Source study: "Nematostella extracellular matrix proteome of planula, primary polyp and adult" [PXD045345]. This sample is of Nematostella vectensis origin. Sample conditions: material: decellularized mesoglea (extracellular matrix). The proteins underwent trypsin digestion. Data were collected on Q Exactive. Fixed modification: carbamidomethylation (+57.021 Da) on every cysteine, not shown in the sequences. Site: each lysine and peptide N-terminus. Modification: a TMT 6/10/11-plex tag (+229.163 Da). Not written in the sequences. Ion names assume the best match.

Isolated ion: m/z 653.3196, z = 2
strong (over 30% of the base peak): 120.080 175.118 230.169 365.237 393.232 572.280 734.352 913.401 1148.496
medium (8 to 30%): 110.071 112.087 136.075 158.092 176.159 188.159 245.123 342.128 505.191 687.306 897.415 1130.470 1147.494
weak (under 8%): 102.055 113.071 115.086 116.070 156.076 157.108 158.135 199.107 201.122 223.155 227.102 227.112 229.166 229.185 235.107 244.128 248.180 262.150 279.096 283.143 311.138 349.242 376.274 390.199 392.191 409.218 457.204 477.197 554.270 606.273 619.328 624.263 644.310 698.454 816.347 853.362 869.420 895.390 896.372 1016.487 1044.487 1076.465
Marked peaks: 102.055 E immonium, 112.087 R-NH3 immonium, 120.080 F immonium, 136.075 Y immonium, 157.108 y(1)-H2O, 158.092 y(1)-NH3, 175.118 y(1), 199.107 PE-CO internal, 227.102 PE internal, 230.169 intact tag, 235.107 FS internal, 245.123 y(2)-NH3, 262.150 y(2), 279.096 DY internal, 283.143 YF-CO internal, 311.138 YF internal, 342.128 PED internal, 365.237 a(1), 392.191 y(3)-NH3, 393.232 b(1), 409.218 y(3), 457.204 y(7) 2+, 505.191 PEDY internal, 554.270 y(4)-H2O, 572.280 y(4), 619.328 b(3), 644.310 prec-H2O 2+, 687.306 y(5), 734.352 b(4), 816.347 y(6), 869.420 a(5), 895.390 y(7)-H2O, 896.372 y(7)-NH3, 897.415 b(5), 913.401 y(7), 1016.487 a(6), 1044.487 b(6)
Candidate: YPEDYFSR, almost certain
Modified residues: only the fixed ones; Theoretical neutral mass: 1304.6240 Da; Precursor mass error: +0.5 ppm; Explained intensity: 76%; Backbone bonds with an ion: 7 of 7; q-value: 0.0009; Protein match: WASH complex subunit strumpellin (NEMVEDRAFT_v1g105068, A7S567); Location: 207-214; Neutral mass: 1304.625 Da; Residues the ladder does not order: none